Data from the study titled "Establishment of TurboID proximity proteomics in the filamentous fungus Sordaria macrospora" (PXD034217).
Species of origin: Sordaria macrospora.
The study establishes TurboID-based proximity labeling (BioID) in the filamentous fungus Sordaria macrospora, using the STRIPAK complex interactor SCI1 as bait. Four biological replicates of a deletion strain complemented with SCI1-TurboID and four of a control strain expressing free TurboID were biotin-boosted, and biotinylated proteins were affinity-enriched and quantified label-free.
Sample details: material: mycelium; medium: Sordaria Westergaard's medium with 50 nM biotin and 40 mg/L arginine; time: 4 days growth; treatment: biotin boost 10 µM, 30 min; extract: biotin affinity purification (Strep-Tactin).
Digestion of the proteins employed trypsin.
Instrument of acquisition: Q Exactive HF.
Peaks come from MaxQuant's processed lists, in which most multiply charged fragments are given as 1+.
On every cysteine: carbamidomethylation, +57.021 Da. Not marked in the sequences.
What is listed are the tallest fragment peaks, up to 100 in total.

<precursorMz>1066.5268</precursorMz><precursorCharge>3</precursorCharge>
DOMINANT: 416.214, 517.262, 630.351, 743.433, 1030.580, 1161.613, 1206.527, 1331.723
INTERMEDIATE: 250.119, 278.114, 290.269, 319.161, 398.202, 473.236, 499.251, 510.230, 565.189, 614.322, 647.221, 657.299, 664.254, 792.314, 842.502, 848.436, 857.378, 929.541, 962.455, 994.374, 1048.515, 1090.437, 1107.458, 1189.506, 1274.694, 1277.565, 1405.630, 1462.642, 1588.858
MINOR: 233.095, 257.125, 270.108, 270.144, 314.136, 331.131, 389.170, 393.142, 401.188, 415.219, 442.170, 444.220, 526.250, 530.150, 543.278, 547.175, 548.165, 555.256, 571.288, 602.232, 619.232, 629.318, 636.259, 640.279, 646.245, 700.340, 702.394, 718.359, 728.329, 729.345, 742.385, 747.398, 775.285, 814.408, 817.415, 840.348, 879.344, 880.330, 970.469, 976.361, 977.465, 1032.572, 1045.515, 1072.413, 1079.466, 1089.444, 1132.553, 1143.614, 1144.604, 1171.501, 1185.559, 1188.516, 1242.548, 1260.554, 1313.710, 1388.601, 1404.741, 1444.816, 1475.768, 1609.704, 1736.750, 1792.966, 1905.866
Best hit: NYDGDVQSDIVAQGFGSLGLMTSVLITPDGK
Confidence: high
Theoretical neutral mass: 3196.5598 Da; Cleavages seen: 25 of 30; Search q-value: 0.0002; Source protein: Isocitrate dehydrogenase [NADP] (SMACR_06282, A0A8S8ZWI8); Position in protein: 322-352; Organism: Sordaria macrospora; Measured neutral mass: 3196.559 Da; Stretches of unproven order: N1-Y2, G4-D5, G16-S17, D29-K31
Fragment assignments: {"y3+": 319.161, "y4+": 416.214, "y5+": 517.262, "y6+": 630.351, "y7+": 743.433, "y8+": 842.502, "y9+": 929.541, "y10+": 1030.580, "y11+": 1161.613, "y12+": 1274.694, "y13+": 1331.723, "y14+": 1444.816, "y16+": 1588.858, "y18+": 1792.966, "b2+": 278.114, "b3+": 393.142, "b5+": 565.189, "b6+": 664.254, "b7+": 792.314, "b8+": 879.344, "b9+": 994.374, "b10+": 1107.458, "b11+": 1206.527, "b12+": 1277.565, "b13+": 1405.630, "b14+": 1462.642, "b15+": 1609.704, "y4-H2O+": 398.202, "y5-H2O+": 499.251, "y11-H2O+": 1143.614, "y11-NH3+": 1144.604, "y13-H2O+": 1313.710, "b5-H2O+": 547.175, "b5-NH3+": 548.165, "b6-H2O+": 646.245, "b6-NH3+": 647.221, "b7-NH3+": 775.285, "b9-H2O+": 976.361, "b10-H2O+": 1089.444, "b10-NH3+": 1090.437, "b11-H2O+": 1188.516, "b11-NH3+": 1189.506, "b12-NH3+": 1260.554, "b13-NH3+": 1388.601, "b17-NH3+": 1736.750, "b19-H2O+": 1905.866, "a2+": 250.119, "a6+": 636.259, "a10+": 1079.466, "MT internal": 233.095, "AQG internal": 257.125, "PDG internal": 270.108, "TPD internal": 314.136, "SDIV internal": 415.219}